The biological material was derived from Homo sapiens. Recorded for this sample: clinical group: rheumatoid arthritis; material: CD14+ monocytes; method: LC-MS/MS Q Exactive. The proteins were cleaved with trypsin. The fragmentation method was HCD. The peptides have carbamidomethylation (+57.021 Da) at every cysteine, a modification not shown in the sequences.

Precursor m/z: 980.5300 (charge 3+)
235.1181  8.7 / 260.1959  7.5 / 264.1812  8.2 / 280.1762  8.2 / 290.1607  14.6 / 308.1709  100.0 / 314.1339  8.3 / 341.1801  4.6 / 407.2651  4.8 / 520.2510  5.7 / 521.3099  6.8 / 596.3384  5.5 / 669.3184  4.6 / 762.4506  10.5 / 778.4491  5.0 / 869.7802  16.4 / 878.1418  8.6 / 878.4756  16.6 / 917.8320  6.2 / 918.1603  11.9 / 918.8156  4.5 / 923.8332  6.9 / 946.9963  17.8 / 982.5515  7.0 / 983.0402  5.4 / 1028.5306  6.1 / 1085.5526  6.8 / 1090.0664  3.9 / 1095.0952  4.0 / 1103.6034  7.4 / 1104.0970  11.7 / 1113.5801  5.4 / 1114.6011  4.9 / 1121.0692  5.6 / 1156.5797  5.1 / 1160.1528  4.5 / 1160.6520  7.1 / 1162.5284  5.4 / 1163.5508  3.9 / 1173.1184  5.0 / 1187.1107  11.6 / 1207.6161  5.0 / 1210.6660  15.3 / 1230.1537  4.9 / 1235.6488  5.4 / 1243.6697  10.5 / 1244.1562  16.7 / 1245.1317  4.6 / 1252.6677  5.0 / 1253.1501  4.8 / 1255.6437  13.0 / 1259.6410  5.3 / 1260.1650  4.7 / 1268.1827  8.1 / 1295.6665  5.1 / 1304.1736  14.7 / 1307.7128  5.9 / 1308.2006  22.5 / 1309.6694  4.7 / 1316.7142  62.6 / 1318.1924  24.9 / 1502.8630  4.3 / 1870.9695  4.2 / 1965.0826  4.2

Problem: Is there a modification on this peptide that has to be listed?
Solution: None to report.

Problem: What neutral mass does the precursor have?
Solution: First m/z − 1.00728, then × 3: 2938.568 Da.

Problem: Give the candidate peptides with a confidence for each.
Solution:
#1 LGHPDTLNQGEFKELVRKDLQNFLK (confidence 0.99)

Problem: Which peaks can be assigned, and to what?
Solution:
260.20  y(2)
407.27  y(3)
521.31  y(4)
762.45  y(6)
1502.86  y(12)
982.55  y(16)++
1103.60  y(18)++
1160.15  y(19)++
1210.67  y(20)++
1268.18  y(21)++
1316.71  y(22)++
878.14  y(22)+++
923.83  y(23)+++
308.17  b(3)
520.25  b(5)
1095.10  y(18)-NH3++
1307.71  y(22)-H2O++
1308.20  y(22)-NH3++
290.16  b(3)-H2O
280.18  a(3)
235.12  int HP
314.13  int PDT
669.32  int PDTLNQ
878.48  y(22)+++ 13C
1104.10  y(18)++ 13C
1160.65  y(19)++ 13C